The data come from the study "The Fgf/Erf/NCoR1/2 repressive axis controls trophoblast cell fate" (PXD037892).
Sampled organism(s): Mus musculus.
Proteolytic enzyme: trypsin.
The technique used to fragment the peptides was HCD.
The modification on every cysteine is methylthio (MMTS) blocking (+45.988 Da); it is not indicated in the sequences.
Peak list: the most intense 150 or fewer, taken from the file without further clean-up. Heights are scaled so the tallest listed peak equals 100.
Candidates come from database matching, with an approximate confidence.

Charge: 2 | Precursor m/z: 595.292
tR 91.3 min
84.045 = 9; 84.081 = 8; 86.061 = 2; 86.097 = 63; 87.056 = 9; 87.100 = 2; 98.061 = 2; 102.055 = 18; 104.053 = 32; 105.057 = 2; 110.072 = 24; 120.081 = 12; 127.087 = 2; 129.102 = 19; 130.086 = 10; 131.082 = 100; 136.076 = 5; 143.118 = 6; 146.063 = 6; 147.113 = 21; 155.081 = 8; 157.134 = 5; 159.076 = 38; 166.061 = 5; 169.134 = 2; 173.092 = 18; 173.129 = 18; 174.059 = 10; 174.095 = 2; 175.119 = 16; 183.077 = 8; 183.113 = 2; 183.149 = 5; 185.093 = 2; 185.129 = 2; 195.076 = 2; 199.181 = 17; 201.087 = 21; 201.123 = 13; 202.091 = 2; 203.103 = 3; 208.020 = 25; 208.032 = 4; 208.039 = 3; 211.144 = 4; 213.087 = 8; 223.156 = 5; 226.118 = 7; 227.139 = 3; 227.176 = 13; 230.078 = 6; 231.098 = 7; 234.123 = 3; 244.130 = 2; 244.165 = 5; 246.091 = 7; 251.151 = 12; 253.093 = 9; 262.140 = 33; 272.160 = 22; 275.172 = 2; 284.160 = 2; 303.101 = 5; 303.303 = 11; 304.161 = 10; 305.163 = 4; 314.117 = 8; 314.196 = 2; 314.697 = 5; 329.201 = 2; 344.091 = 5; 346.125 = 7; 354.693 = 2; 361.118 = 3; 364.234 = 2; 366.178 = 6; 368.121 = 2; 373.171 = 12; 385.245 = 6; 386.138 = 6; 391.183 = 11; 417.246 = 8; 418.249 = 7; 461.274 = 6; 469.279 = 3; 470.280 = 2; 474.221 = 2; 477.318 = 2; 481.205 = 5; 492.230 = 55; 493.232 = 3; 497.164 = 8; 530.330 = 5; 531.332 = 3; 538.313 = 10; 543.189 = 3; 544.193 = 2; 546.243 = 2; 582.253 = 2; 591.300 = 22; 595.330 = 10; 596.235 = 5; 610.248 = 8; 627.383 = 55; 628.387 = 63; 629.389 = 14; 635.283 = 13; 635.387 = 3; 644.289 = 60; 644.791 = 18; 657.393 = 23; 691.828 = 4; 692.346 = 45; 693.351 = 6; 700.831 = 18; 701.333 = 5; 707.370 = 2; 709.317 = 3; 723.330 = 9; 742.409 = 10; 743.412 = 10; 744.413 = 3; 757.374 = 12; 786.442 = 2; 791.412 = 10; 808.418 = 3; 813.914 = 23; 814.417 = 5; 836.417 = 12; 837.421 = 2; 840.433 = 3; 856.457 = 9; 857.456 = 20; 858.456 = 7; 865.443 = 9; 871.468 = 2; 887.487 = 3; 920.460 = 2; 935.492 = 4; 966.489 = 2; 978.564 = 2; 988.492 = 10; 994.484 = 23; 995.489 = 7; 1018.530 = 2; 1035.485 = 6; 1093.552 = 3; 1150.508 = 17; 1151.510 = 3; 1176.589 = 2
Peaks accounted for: 147.113 y1, 275.172 y2, 461.274 y4, 657.393 y6, 329.201 y6 2+, 786.442 y7, 887.487 y8, 174.059 b1, 303.101 b2, 129.102 y1-H2O, 130.086 y1-NH3, 272.160 y5-NH3 2+, 386.138 b3-H2O, 146.063 a1, 84.045 E-H2O immonium, 84.081 K-NH3 immonium, 102.055 E immonium, 104.053 M immonium, 105.057 M immonium isotope
Candidates, best first:
- [Acetyl]-METEPVSVQK | good, 90%
Calculated monoisotopic mass: 1188.5696 Da | Matched intensity: 13% | Backbone bonds with an ion: 7 of 9 | Protein's organism: Mus musculus
Further peaks fit a co-eluting peptide: EAMNDPLLER [z=2] - 175.119 y1, 201.087 b2, 304.161 y2, 417.246 y3, 530.330 y4, 627.383 y5, 742.409 y6, 856.457 y7